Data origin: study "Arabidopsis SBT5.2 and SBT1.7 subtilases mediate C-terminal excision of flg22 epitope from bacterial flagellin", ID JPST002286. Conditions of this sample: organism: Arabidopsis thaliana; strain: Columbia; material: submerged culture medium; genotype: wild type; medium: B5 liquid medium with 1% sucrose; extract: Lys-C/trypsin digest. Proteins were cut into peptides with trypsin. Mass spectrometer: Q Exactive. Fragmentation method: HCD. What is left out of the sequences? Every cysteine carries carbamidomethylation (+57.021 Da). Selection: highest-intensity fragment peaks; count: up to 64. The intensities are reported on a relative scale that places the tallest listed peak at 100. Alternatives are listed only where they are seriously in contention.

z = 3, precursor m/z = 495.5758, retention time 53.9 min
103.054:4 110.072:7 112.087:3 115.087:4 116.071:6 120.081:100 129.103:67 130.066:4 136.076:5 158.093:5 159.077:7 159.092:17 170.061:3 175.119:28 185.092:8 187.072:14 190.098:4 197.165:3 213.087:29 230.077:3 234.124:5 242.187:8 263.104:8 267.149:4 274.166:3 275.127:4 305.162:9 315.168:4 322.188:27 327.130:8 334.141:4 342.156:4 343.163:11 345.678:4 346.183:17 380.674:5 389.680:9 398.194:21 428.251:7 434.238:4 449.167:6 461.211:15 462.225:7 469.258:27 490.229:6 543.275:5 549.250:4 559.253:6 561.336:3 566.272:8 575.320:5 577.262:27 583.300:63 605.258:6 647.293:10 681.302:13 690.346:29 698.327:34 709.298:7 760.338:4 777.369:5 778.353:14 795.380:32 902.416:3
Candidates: {"IKGEFDPDNFFR": "almost certain"}
Intensity explained: 67%
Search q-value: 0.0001
Peak assignments: [(175.119, "y(1) +R"), (322.188, "y(2) +F"), (469.258, "y(3) +F"), (583.300, "y(4) +N"), (698.327, "y(5) +D"), (795.380, "y(6) +P"), (398.194, "y(6)^2+"), (242.187, "b(2) +IK"), (428.251, "b(4) +GE"), (575.320, "b(5) +F"), (690.346, "b(6) +D"), (345.678, "b(6)^2+"), (158.093, "y(1)-NH3"), (305.162, "y(2)-NH3"), (566.272, "y(4)-NH3"), (681.302, "y(5)-NH3"), (777.369, "y(6)-H2O"), (778.353, "y(6)-NH3"), (389.680, "y(6)-NH3^2+"), (647.293, "b(11)-NH3^2+"), (159.077, "int(GE-CO)"), (185.092, "int(DP-CO)"), (187.072, "int(GE)"), (213.087, "int(DP)"), (230.077, "int(DN)"), (263.104, "int(FD)"), (315.168, "int(KGE)"), (327.130, "int(PDN)"), (334.141, "int(GEF)"), (449.167, "int(GEFD)"), (112.087, "Imm-R-NH3"), (120.081, "Imm-F")]